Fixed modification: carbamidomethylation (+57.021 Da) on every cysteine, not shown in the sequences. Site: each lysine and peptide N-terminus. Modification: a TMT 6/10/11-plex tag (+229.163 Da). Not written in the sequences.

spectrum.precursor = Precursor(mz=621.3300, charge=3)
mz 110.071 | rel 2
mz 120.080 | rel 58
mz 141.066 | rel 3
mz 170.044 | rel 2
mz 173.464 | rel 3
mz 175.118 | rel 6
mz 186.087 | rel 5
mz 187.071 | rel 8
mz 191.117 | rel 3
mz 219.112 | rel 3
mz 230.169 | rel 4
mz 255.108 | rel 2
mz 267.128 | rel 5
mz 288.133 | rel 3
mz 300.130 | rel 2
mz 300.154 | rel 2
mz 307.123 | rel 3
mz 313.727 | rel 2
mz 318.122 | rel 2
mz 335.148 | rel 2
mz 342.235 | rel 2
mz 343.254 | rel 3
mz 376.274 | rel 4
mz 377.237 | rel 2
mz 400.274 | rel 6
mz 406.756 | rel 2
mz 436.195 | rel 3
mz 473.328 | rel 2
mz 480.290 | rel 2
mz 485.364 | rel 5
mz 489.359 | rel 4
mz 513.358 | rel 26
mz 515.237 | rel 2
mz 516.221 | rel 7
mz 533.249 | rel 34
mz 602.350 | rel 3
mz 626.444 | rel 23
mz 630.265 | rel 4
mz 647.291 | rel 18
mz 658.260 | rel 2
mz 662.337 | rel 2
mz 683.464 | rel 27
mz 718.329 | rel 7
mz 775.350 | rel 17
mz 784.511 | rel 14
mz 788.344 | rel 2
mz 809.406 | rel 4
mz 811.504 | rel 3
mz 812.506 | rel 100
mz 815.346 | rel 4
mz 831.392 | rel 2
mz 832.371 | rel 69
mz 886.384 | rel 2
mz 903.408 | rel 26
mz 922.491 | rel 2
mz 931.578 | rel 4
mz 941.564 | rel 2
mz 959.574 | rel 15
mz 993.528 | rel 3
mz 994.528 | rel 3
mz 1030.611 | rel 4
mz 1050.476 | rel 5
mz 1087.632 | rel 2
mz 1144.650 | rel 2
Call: LGILGEFAGGANPTCR, probability 99%
Calculated monoisotopic mass: 1860.9719 Da; Error: -2.0 ppm; Share of listed intensity explained: 90%; Protein: cellulase (CTHT_0055880, G0SC45); Taxon: Chaetomium thermophilum; Observed mass: 1860.968 Da
Ions assigned: 120.080 [imm(F)] | 175.118 [y1+] | 186.087 [int AN] | 187.071 [int GE] | 191.117 [int FA-CO] | 219.112 [int FA] | 230.169 [intact tag] | 267.128 [y4++] | 300.130 [int GGAN] | 300.154 [int LGE] | 318.122 [y2-NH3+] | 335.148 [y2+] | 343.254 [b1+] | 400.274 [b2+] | 436.195 [y3+] | 485.364 [a3+] | 513.358 [b3+] | 515.237 [y4-H2O+] | 516.221 [y4-NH3+] | 533.249 [y4+] | 626.444 [b4+] | 630.265 [y5-NH3+] | 647.291 [y5+] | 683.464 [b5+] | 718.329 [y6+] | 775.350 [y7+] | 784.511 [a6+] | 812.506 [b6+] | 815.346 [y8-NH3+] | 832.371 [y8+] | 886.384 [y9-NH3+] | 903.408 [y9+] | 931.578 [a7+] | 941.564 [b7-H2O+] | 959.574 [b7+] | 1030.611 [b8+] | 1050.476 [y10+] | 1087.632 [b9+] | 1144.650 [b10+]
Likely co-fragmented peptide: AETMFLAIQHLK (3+), giving 376.274 [y1+] | 489.359 [y2+] | 662.337 [b4+] | 809.406 [b5+] | 922.491 [b6+] | 993.528 [b7+]

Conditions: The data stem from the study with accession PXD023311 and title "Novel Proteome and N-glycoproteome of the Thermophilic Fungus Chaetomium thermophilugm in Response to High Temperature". Organism of origin: Thermochaetoides thermophila. Experimental condition: strain: CGMCC 3.17990; material: mycelium; medium: CCM medium; time: 3 days growth; temperature: 30, 50 and 55 °C mixed in one TMT set; fraction: 7. Cleaved with trypsin. Acquired on Q Exactive Plus with HCD.